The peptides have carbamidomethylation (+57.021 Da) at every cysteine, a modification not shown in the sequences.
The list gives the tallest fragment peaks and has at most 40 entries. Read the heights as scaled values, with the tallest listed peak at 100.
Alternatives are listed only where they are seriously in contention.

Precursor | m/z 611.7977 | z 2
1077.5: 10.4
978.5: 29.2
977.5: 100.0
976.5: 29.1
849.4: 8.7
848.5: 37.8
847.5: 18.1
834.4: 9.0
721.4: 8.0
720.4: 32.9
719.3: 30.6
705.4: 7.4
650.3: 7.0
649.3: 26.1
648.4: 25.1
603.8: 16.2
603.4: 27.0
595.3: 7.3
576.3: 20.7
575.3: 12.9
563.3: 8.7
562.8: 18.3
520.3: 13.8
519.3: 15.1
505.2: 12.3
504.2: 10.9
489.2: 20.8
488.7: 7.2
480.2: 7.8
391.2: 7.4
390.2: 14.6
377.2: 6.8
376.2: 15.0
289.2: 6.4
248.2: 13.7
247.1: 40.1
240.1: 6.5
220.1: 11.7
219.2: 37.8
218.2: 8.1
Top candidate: VFEQAEETAAK
Assignment confidence: 0.99
Also possible: none found
Mass error: -5.6 ppm; Bonds covered: 8 of 10; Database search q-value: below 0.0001; Species: Prymnesium parvum; Observed mass: 1221.581 Da
Interpreted peaks:
- 218.2: y2
- 219.2: a2
- 247.1: b2
- 289.2: y3
- 376.2: b3
- 390.2: y4
- 489.2: y9^2
- 504.2: b4
- 519.3: y5
- 575.3: b5
- 648.4: y6
- 719.3: y7
- 847.5: y8
- 976.5: y9
- 977.5: a9

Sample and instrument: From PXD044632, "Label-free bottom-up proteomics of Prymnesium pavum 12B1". The origin of the sample is Prymnesium parvum. Experimental condition: strain: 12B1; material: lyophilized cell pellet; extract: tryptic peptides (urea/SDS lysate). Enzymatic digestion was performed using trypsin. Recorded with CID fragmentation (instrument: Orbitrap Fusion). MS2 resolution: low (0.5 m/z tolerance).